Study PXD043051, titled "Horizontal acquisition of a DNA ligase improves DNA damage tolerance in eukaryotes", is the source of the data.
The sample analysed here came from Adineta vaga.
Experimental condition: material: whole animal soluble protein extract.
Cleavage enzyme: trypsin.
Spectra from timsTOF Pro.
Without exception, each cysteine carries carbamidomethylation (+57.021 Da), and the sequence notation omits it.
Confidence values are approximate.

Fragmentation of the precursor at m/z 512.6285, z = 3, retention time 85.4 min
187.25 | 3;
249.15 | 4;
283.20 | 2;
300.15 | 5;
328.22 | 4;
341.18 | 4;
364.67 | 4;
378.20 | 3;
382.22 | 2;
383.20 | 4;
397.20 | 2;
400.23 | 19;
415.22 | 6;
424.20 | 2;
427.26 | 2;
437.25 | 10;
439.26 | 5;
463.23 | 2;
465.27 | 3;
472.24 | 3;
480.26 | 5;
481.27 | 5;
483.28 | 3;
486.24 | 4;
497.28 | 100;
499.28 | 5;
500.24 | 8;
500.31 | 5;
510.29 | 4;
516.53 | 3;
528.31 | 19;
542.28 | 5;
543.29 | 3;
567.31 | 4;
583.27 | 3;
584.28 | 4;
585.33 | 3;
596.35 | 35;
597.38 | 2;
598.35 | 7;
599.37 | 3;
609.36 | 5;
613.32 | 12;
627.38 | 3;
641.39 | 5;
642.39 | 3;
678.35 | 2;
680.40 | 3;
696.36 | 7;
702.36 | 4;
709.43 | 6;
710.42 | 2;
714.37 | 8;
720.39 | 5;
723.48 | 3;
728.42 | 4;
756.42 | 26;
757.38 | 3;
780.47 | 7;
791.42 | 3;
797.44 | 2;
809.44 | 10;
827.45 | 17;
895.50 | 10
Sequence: TLLEALDAIVPPQR (near certain)
Intensity explained: 62%
Bonds covered: 8 of 13
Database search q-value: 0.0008
Explained peaks:
249.15 y4²⁺
328.22 b3
382.22 y7-NH3²⁺
383.20 y3-NH3
400.23 y3
439.26 b4-H2O
480.26 y4-NH3
497.28 y4
500.31 a5
510.29 b5-H2O
528.31 b5
596.35 y5
641.39 b6
709.43 y6
728.42 a7
756.42 b7
780.47 y7
809.44 b8-H2O
827.45 b8
895.50 y8